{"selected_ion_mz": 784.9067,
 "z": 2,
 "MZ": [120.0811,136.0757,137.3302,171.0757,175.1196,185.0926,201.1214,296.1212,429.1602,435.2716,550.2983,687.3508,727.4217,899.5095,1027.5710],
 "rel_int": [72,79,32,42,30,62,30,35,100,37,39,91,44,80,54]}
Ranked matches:
* DPTDLQLVHDIFR (99%)
Molecular formula: C70H109N19O22
Monoisotopic mass: 1567.7995 Da
Intensity explained: 73%
Bond coverage: 7 of 12
Source protein: Chemotaxis protein CheA (cheA, P29072)
Protein positions: 31-43
Species: Bacillus subtilis
Neutral mass: 1567.799 Da
Order not shown by the fragments: D1-D4, L7-V8, I11-F12
Fragment matches:
  120.0811 imm. F
  175.1196 y1+
  185.0926 a2+
  296.1212 b3-H2O+
  429.1602 b4+
  435.2716 y3+
  550.2983 y4+
  687.3508 y5+
  899.5095 y7+
  1027.5710 y8+

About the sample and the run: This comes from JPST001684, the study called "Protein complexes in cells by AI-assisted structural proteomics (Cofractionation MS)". The biological material was derived from Bacillus subtilis subsp. subtilis str. 168. Experimental condition: strain: 168. The peptides result from digestion with trypsin. Mass spectrometer: Q Exactive.